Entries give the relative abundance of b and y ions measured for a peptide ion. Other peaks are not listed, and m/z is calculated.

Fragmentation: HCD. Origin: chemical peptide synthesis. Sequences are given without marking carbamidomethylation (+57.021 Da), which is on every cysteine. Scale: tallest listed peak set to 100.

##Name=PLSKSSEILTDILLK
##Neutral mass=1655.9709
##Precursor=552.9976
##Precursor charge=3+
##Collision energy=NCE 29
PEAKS
147.113 (25%) (y1);
187.144 (3%) (y3²⁺);
211.144 (27%) (b2);
260.197 (15%) (y2);
298.176 (7%) (b3);
351.723 (10%) (y6²⁺);
365.193 (20%) (b7²⁺);
373.281 (7%) (y3);
421.735 (51%) (b8²⁺);
426.271 (5%) (b4);
478.277 (28%) (b9²⁺);
486.365 (14%) (y4);
528.800 (7%) (b10²⁺);
586.314 (27%) (b11²⁺);
601.392 (25%) (y5);
642.856 (12%) (b12²⁺);
699.398 (20%) (b13²⁺);
702.440 (100%) (y6);
723.924 (45%) (y13²⁺);
729.378 (33%) (b7);
780.466 (30%) (y14²⁺);
815.524 (66%) (y7);
842.462 (39%) (b8);
928.608 (8%) (y8);
955.546 (5%) (b9)

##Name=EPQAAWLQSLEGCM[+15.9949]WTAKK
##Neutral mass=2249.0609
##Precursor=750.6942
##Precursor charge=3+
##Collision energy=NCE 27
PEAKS
147.113 (16%) (y1);
275.208 (5%) (y2);
346.245 (6%) (y3);
447.293 (6%) (y4);
620.297 (7%) (y10²⁺);
663.813 (21%) (y11²⁺);
683.315 (8%) (b6);
727.842 (27%) (y12²⁺);
780.407 (5%) (y6);
784.384 (86%) (y13²⁺);
877.424 (100%) (y14²⁺);
912.942 (79%) (y15²⁺);
940.438 (7%) (y7);
948.461 (52%) (y16²⁺);
997.459 (25%) (y8);
1012.490 (17%) (y17²⁺);
1126.502 (24%) (y9);
1239.586 (11%) (y10);
1326.618 (21%) (y11);
1454.677 (8%) (y12)

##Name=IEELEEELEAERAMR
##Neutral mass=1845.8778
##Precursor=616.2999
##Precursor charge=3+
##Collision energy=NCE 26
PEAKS
175.119 (2%) (y1);
243.134 (27%) (b2);
367.192 (1%) (y6²⁺);
372.177 (9%) (b3);
431.714 (1%) (y7²⁺);
485.261 (2%) (b4);
488.256 (3%) (y8²⁺);
552.777 (5%) (y9²⁺);
617.298 (14%) (y10²⁺);
681.820 (26%) (y11²⁺);
738.362 (31%) (y12²⁺);
802.883 (100%) (y13²⁺);
867.404 (48%) (y14²⁺)

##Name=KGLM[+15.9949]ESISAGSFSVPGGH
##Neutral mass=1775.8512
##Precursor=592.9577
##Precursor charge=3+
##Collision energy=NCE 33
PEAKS
156.077 (100%) (y1);
184.090 (2%) (y4²⁺);
186.124 (1%) (b2);
213.098 (8%) (y2);
270.120 (10%) (y3);
288.147 (1%) (b5²⁺);
331.663 (2%) (b6²⁺);
367.172 (80%) (y4);
394.190 (7%) (y8²⁺);
431.721 (3%) (b8²⁺);
446.243 (1%) (b4);
466.241 (7%) (y5);
467.239 (3%) (b9²⁺);
495.750 (1%) (b10²⁺);
539.266 (1%) (b11²⁺);
553.273 (9%) (y6);
575.286 (4%) (b5);
662.318 (6%) (b6);
700.341 (4%) (y7);
775.402 (6%) (b7);
787.373 (1%) (y8);
862.434 (4%) (b8);
933.471 (3%) (b9);
990.492 (2%) (b10);
1077.525 (2%) (b11)

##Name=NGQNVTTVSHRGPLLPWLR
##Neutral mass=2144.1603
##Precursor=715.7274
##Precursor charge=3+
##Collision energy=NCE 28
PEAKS
172.072 (6%) (b2);
175.119 (8%) (y1);
300.130 (14%) (b3);
414.173 (7%) (b4);
513.242 (6%) (b5);
554.343 (2%) (y9²⁺);
571.335 (2%) (y4);
614.289 (2%) (b6);
622.872 (8%) (y10²⁺);
666.388 (22%) (y11²⁺);
766.446 (25%) (y13²⁺);
816.970 (100%) (y14²⁺);
866.504 (37%) (y15²⁺);
923.526 (69%) (y16²⁺);
1016.066 (3%) (y18²⁺)

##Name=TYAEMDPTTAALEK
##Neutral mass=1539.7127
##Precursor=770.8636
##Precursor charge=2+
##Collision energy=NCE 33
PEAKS
147.113 (8%) (y1);
265.118 (90%) (b2);
276.155 (7%) (y2);
336.155 (41%) (b3);
389.239 (11%) (y3);
415.735 (7%) (y8²⁺);
460.277 (19%) (y4);
465.198 (13%) (b4);
531.314 (14%) (y5);
632.361 (10%) (y6);
733.409 (3%) (y7);
830.462 (100%) (y8);
945.489 (35%) (y9);
1076.529 (38%) (y10);
1081.451 (11%) (b10);
1152.488 (4%) (b11);
1205.572 (17%) (y11);
1276.609 (35%) (y12)

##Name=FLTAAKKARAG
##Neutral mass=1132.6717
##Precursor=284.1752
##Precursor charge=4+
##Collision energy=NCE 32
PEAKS
261.160 (5%) (b2);
303.178 (7%) (y3);
315.706 (19%) (y6²⁺);
351.224 (18%) (y7²⁺);
374.215 (45%) (y4);
386.743 (13%) (y8²⁺);
437.267 (10%) (y9²⁺);
502.310 (100%) (y5);
630.405 (29%) (y6);
701.442 (31%) (y7);
772.479 (2%) (y8)

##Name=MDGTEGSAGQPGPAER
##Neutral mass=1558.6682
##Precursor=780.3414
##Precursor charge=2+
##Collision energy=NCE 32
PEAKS
175.119 (6%) (y1);
247.075 (7%) (b2);
304.096 (6%) (b3);
304.162 (2%) (y2);
375.199 (1%) (y3);
405.144 (5%) (b4);
472.251 (8%) (y4);
529.273 (5%) (y5);
534.186 (2%) (b5);
591.208 (1%) (b6);
626.326 (100%) (y6);
678.240 (1%) (b7);
749.277 (2%) (b8);
754.384 (7%) (y7);
806.299 (1%) (b9);
811.406 (31%) (y8);
882.443 (20%) (y9);
934.357 (3%) (b10);
969.475 (14%) (y10);
1026.496 (40%) (y11);
1155.539 (18%) (y12);
1256.587 (2%) (y13);
1313.608 (4%) (y14);
1428.635 (1%) (y15)

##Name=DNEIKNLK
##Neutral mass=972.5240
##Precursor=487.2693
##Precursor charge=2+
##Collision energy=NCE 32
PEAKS
147.113 (82%) (y1);
230.077 (98%) (b2);
260.197 (30%) (y2);
308.213 (3%) (y5²⁺);
359.120 (77%) (b3);
372.734 (9%) (y6²⁺);
374.240 (68%) (y3);
429.756 (69%) (y7²⁺);
472.204 (13%) (b4);
502.335 (94%) (y4);
600.299 (6%) (b5);
615.419 (100%) (y5);
714.342 (25%) (b6);
744.461 (79%) (y6);
827.426 (22%) (b7);
858.504 (2%) (y7)